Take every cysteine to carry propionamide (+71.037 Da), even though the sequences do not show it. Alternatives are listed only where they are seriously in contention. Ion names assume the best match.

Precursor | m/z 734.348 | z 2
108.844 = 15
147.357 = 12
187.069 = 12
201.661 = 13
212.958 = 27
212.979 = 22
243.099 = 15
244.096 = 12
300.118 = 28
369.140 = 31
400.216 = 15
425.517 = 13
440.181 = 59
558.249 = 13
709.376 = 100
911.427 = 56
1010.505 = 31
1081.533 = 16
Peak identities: 709.38 y6, 911.43 y8, 1010.51 y9, 1081.53 y10, 243.10 b2, 300.12 b3, 369.14 b4-H2O, 440.18 b5-H2O
Putative IDs:
1) [Acetyl]-AEGSAVSDPQHATR: very likely
Modifications: acetylation on the N-terminus
Protein's organism: Bos taurus
Neutral mass: 1466.681 Da

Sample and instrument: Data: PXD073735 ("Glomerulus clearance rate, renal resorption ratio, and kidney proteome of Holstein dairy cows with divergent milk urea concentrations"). Source organism: Bos taurus. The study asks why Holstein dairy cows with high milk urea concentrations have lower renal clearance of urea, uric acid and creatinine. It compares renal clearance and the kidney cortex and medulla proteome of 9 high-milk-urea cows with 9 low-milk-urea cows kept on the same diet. Experimental condition: strain: German Holstein; material: kidney cortex and medulla; medium: total mixed ration, 15% crude protein. enzyme=trypsin. Acquisition was done on Q Exactive HF.